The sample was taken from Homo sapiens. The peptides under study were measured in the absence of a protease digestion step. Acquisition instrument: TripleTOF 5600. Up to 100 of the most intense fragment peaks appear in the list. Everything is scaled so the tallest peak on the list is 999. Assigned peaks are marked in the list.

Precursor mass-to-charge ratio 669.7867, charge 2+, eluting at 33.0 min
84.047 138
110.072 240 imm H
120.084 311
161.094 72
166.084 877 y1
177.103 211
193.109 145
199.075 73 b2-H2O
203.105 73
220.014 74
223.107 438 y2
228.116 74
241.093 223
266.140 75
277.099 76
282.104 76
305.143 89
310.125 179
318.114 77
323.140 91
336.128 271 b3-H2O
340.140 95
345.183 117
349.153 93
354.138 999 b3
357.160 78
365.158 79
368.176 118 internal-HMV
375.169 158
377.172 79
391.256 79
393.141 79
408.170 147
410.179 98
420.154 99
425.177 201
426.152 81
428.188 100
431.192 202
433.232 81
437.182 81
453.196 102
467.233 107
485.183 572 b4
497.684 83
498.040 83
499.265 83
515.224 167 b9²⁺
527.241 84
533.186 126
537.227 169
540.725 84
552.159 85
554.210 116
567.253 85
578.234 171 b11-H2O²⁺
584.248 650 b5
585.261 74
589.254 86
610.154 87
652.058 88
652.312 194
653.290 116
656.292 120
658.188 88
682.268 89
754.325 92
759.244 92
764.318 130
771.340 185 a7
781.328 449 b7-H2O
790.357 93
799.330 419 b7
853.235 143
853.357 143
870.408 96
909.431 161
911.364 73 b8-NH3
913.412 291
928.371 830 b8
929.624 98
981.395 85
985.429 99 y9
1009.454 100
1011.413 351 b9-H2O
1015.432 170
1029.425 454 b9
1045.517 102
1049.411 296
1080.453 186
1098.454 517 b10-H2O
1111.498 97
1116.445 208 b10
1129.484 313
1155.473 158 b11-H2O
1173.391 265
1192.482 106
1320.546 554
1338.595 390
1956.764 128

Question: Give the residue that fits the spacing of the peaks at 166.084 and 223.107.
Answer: The peaks are 57.023 apart, matching glycine (G) with residue mass 57.021.

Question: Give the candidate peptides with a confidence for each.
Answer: SEHMVSQETSGF
Confidence: 99%
Close rivals: none